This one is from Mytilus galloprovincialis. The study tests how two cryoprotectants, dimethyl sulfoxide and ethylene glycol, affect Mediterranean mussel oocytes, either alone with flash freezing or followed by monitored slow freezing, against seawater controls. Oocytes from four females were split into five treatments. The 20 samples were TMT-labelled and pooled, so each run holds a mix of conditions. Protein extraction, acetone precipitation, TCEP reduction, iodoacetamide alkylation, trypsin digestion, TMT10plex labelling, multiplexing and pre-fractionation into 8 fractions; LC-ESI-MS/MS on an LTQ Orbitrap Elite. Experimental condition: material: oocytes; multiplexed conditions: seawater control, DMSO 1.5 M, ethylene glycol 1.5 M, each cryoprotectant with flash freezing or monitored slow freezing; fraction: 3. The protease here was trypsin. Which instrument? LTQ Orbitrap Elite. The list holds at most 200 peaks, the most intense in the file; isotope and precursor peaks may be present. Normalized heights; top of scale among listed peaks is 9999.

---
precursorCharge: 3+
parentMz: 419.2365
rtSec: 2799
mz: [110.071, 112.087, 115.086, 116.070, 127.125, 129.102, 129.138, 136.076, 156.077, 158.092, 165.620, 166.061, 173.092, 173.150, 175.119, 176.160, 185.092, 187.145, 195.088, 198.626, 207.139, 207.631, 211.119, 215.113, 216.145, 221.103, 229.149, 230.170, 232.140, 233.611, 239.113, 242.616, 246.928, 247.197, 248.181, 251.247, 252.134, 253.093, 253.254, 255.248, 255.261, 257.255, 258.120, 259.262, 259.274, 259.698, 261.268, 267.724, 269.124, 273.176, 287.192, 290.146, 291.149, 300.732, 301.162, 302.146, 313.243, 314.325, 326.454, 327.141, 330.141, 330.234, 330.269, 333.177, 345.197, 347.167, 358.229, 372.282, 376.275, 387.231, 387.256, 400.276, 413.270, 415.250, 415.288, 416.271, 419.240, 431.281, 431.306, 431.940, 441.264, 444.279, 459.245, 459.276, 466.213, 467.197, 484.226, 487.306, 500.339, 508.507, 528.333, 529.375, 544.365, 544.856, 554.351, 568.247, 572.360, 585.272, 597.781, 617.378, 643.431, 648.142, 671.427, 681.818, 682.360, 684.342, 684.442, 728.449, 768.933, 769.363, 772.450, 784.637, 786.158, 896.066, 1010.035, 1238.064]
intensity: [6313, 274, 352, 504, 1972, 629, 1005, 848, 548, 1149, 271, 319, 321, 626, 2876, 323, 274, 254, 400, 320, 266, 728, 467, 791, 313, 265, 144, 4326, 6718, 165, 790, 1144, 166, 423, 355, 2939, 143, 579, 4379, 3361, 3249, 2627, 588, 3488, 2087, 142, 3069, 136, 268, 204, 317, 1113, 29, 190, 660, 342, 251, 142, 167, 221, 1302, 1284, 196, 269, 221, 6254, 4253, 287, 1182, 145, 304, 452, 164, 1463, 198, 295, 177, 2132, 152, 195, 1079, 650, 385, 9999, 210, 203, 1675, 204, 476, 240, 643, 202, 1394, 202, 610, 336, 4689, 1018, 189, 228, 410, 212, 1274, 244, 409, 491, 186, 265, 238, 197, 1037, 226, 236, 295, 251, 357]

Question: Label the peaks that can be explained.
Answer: 175.119 -> y1, 232.140 -> y2, 347.167 -> y3, 484.226 -> y4, 242.616 -> y4(2+), 585.272 -> y5, 684.342 -> y6, 358.229 -> b1, 459.276 -> b2, 572.360 -> b3, 671.427 -> b4, 158.092 -> y1-17, 215.113 -> y2-17, 330.141 -> y3-17, 466.213 -> y4-18, 467.197 -> y4-17, 568.247 -> y5-17, 441.264 -> b2-18, 554.351 -> b3-18, 330.234 -> a1, 431.281 -> a2, 544.365 -> a3, 643.431 -> a4, 211.119 -> internal TH-28, 221.103 -> internal TH-18, 239.113 -> internal TH, 253.093 -> internal HN(deam), 110.071 -> immonium H, 112.087 -> immonium R-17, 230.170 -> tag ion, 127.125 -> tag reporter, 129.138 -> tag reporter

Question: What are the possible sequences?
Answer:
#1 (tmt)-QTLVTHN(deam)GR | secure, 99%

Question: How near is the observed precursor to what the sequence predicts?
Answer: Error in ppm: -0.5 (calculated m/z 419.2367).